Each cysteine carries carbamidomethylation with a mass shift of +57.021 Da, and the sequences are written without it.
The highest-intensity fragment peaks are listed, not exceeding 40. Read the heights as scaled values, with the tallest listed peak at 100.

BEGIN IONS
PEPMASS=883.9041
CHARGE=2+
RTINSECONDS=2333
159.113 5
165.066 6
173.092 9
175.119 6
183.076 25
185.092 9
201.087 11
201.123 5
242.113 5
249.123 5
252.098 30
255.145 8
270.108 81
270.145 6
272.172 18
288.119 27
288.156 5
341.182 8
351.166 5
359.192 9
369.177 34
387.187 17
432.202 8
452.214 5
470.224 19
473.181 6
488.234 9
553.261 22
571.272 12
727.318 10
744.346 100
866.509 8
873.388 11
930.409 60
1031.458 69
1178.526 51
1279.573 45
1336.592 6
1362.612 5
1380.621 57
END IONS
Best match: [Acetyl]-ASSVTTFTGEPNTCPR
Confidence: near certain
Molecular formula: C73H115N21O28S; Theoretical neutral mass: 1765.7941 Da; Intensity explained: 87%; Bonds covered: 12 of 15; Protein: Cysteine-rich protein 2 (CRIP2, P52943); Residues: 113-128; Organism: Homo sapiens; Observed mass: 1765.794 Da
Annotation: y1 +R at 175.12, y2 +P at 272.17, y3 +C at 432.20, y6 +PNT at 744.35, y7 +E at 873.39, y8 +G at 930.41, y9 +T at 1031.46, y10 +F at 1178.53, y11 +T at 1279.57, y12 +T at 1380.62, b2 +[Acetyl]-AS at 201.09, b3 +S at 288.12, b4 +V at 387.19, b5 +T at 488.23, y2-NH3 at 255.15, y6-NH3 at 727.32, y12-H2O at 1362.61, b2-H2O at 183.08, b3-H2O at 270.11, b4-H2O at 369.18, b5-H2O at 470.22, b6-H2O at 571.27, a2 at 173.09, a4 at 359.19, int. VT at 201.12, int. TF at 249.12, int. SVT-H2O at 270.15, int. SVT at 288.16, int. PNTC at 473.18

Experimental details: Organism(s): Homo sapiens. Sample conditions: clinical group: histologically normal; time: fetal; material: heart; extract: SDS-PAGE gel protein fractionation; method: gel fractionation, LTQ Orbitrap Velos; fraction: 20. Enzymatic digestion was performed using trypsin. Fragmented by HCD.